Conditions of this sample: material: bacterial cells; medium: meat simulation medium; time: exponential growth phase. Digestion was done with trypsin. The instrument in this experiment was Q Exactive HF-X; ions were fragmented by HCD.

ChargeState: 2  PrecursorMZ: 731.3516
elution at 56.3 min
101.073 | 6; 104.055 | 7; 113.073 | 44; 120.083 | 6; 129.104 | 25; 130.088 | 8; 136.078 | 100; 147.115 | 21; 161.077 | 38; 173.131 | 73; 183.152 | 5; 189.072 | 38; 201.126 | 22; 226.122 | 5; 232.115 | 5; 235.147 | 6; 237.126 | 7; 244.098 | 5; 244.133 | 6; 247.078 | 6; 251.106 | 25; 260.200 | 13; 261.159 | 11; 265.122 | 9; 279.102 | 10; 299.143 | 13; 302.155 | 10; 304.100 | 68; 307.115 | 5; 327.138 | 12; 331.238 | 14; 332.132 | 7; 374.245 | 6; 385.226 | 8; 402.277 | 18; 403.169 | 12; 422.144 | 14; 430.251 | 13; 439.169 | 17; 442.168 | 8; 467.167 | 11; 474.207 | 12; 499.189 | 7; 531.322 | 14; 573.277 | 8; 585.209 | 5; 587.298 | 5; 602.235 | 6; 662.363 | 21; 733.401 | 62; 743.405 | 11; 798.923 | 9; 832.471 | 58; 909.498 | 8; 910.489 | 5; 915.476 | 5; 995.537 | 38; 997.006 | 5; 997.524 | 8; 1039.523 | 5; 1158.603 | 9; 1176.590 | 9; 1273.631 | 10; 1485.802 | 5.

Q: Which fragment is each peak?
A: 147.115 = y1, 260.200 = y2, 331.238 = y3, 402.277 = y4, 531.322 = y5, 662.363 = y6, 733.401 = y7, 832.471 = y8, 995.537 = y9, 1158.603 = y10, 1273.631 = y11, 189.072 = b2, 304.100 = b3, 467.167 = b4, 129.104 = y1-H2O, 130.088 = y1-NH3, 161.077 = a2, 439.169 = a4, 247.078 = internal-MD, 251.106 = internal-DY-CO, 279.102 = internal-DY, 299.143 = internal-YY-CO, 302.155 = internal-VAM, 327.138 = internal-YY, 332.132 = internal-AME, 403.169 = internal-AMEA, 442.168 = internal-DYY, 104.055 = imm. M, 136.078 = imm. Y

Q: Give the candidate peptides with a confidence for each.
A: GMDYYVAMEAALK (0.99)
Likely co-fragmented peptide: SLYTDQPIVHEYLMELNK, 3+, precursor 731.71. Ions: 201.126 = b2, 261.159 = y2, 374.245 = y3, 910.489 = y7, 1039.523 = y8, 1176.590 = y9, 1485.802 = y12